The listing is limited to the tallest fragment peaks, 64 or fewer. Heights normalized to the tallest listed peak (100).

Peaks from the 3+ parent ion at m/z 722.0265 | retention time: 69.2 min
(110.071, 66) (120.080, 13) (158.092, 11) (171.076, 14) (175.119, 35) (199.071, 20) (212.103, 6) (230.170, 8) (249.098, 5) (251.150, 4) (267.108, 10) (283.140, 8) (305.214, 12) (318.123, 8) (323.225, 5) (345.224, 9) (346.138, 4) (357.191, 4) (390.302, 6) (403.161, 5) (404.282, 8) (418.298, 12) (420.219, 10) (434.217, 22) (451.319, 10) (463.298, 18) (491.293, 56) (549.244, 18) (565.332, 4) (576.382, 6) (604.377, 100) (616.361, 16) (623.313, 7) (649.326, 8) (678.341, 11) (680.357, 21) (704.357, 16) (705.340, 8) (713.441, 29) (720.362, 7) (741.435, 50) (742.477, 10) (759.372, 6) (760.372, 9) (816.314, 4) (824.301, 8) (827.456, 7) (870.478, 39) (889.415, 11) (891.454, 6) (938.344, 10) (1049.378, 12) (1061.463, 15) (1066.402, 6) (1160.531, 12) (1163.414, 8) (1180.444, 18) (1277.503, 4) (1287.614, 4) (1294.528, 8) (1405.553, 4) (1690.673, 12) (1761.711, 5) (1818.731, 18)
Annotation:
110.071 Imm-H
158.092 y1-NH3
175.119 y1
305.214 tag ion
345.224 y3
390.302 a1
418.298 b1
565.332 b2
616.361 b3-CH4SO
623.313 y5
680.357 b3
760.372 y6
827.456 b5-CH4SO
889.415 y7
891.454 b5
1061.463 y9
1160.531 y10
Assignment: [+304.2071]-IM[+15.9949]DPNIVGN[+0.9840]EHYDVAR (firm)
Molecular formula: C87[13C]7H147N23[15N]2O31S
Calculated mass: 2163.0591 Da
Precursor error: -0.7 ppm
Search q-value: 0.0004
Organism: Mus musculus
Precursor neutral mass: 2163.058 Da
Residues whose order the peaks leave open: P4-N5, G8-N9, Y12-D13, V14-A15

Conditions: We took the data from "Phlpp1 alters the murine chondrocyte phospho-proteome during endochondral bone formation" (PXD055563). The sample was prepared from Mus musculus. Experimental condition: material: chondrocytes; extract: total protein (unenriched); fraction: 03. The protease used was trypsin. What were the spectra measured on? Orbitrap Fusion Lumos.